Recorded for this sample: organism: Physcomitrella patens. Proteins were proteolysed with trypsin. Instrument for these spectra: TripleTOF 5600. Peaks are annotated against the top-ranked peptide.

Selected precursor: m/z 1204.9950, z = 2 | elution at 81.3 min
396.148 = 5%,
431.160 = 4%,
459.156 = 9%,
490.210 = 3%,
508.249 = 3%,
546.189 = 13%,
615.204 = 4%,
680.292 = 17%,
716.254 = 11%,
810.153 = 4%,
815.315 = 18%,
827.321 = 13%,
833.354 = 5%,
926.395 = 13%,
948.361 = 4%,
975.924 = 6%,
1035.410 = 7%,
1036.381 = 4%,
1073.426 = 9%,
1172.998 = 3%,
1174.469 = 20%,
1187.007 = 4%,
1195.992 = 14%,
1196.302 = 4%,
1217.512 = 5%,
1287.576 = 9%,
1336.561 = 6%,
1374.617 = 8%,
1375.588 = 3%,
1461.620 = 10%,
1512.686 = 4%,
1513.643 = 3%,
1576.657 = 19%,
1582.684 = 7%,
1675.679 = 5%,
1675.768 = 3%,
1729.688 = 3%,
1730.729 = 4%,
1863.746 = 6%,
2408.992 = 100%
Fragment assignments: y(7) at 948.361; y(8) at 1035.410; y(11) at 1336.561; b(9) at 1073.426; b(10) at 1174.469; b(12) at 1374.617; b(13) at 1461.620; y(10)-H2O at 1217.512; y(14)-H2O^2+ at 833.354; precursor-H2O^2+ at 1195.992; precursor at 2408.992
Match: [Acetyl]-MAFC[Carbamidomethyl]SSLSFTSISS[Phospho]KS[Phospho]NPQK - tentative, 55%